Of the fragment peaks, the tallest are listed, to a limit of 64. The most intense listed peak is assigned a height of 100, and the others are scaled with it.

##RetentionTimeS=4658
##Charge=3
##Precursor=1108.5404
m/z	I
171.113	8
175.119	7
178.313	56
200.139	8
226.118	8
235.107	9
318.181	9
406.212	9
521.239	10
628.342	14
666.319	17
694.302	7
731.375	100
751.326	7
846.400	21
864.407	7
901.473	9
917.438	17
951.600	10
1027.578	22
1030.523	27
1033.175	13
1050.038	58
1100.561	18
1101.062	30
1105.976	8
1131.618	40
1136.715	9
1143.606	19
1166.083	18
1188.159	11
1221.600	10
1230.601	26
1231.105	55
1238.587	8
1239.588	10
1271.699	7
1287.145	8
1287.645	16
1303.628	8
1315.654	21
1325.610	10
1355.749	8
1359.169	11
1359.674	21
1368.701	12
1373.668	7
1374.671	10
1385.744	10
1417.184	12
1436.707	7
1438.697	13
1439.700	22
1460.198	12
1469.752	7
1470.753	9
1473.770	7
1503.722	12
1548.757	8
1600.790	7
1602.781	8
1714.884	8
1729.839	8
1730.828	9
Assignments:
* 406.212 = y3 +QMK
* 521.239 = y4 +D
* 731.375 = y6 +PL
* 846.400 = y7 +D
* 917.438 = y8 +A
* 1030.523 = y9 +L
* 1143.606 = y10 +I
* 1271.699 = y11 +K
* 1385.744 = y12 +N
* 901.473 = y16^2
* 1050.038 = y19^2 +PAE
* 1100.561 = y20^2 +T
* 1166.083 = y21^2 +M
* 1230.601 = y22^2 +E
* 1287.145 = y23^2 +I
* 1315.654 = y24^2 +G
* 1359.169 = y25^2 +S
* 1460.198 = y27^2 +SD
* 1503.722 = y28^2 +S
* 171.113 = b2 +GL
* 318.181 = b3 +F
* 694.302 = b7
* 751.326 = b8 +G
* 864.407 = b9 +I
* 1221.600 = y22-H2O^2
* 235.107 = internal FS
* 1101.062 = y20^2+i
* 1231.105 = y22^2+i
* 1287.645 = y23^2+i
* 1359.674 = y25^2+i
Candidates, best first:
1. GLFSSDSGIEMTPAESTEVNKILADPLDQMK (confidence 0.99)
Mods: none; Chemical formula: C142H231N35O52S2; Matched intensity: 59%; Backbone bonds with an ion: 20 of 30; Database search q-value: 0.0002; Measured neutral mass: 3322.599 Da; Residues whose order the peaks leave open: G1-L2, S5-D6, P13-E15, S16-V19, P26-L27, Q29-K31

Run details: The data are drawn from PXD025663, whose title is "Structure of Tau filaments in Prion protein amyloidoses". Derived from Homo sapiens. Sample details: material: frontal cortex; clinical group: Alzheimer disease; extract: sarkosyl-insoluble Tau fraction. Proteins were proteolysed with trypsin. Note that the data were acquired on Orbitrap Fusion Lumos with HCD fragmentation.